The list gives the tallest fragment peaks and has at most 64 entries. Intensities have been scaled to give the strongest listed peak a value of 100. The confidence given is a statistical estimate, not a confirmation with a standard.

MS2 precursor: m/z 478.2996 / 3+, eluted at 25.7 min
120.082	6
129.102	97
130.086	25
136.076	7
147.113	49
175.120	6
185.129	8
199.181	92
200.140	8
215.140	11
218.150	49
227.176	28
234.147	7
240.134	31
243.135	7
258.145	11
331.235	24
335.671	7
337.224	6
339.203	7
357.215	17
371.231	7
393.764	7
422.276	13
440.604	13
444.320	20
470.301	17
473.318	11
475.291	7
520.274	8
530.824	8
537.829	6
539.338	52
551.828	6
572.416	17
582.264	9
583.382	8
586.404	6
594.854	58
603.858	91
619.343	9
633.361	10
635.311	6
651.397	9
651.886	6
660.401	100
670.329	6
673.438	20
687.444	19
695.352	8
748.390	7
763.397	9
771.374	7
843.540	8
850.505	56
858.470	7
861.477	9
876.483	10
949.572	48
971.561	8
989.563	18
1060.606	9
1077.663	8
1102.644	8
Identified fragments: y1 +K (147.113); y2 +A (218.150); y3 +I (331.235); y4 +I (444.320); y5 +K (572.416); y6 +D (687.444); y7 +Y (850.505); y8 +V (949.572); y8(2+) (475.291); y9 +K (1077.663); y9(2+) (539.338); y10(2+) +E (603.858); y11(2+) +L (660.401); y11(3+) (440.604); b2 +LL (227.176); b5 +EKV (583.382); b7 +YD (861.477); b8 +K (989.563); b9 +I (1102.644); b9(2+) (551.828); y1-H2O (129.102); y1-NH3 (130.086); y2-H2O (200.140); y9-NH3(2+) (530.824); y10-H2O(2+) (594.854); y11-H2O(2+) (651.397); y11-NH3(2+) (651.886); b4-NH3(2+) (234.147); b8-H2O (971.561); a2 (199.181); IA internal (185.129); LE-CO internal (215.140); EK-H2O internal (240.134); LE internal (243.135); EK internal (258.145); EKV-H2O internal (339.203); EKV internal (357.215); LEK internal (371.231); LEKV internal (470.301); EKVY internal (520.274); imm. Y (136.076)
Sequences that fit:
1. LLEKVYDKIIAK [99%]
Modifications: none
Calculated mass: 1431.8701 Da
Precursor mass error: +4.8 ppm
Share of listed intensity explained: 85%
Bond coverage: 11 of 11
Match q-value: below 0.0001
Measured neutral mass: 1431.877 Da
Residues whose order the peaks leave open: none

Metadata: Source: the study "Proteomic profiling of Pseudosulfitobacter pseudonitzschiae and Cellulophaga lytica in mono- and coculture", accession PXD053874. Organisms in this study: Cellulophaga lytica and Pseudosulfitobacter pseudonitzschiae. Sample details: material: cells from agar colonies; medium: RMAR agar (1.2% agar). The sample was digested using trypsin. MS instrument: Orbitrap Exploris 480 | fragmentation: HCD.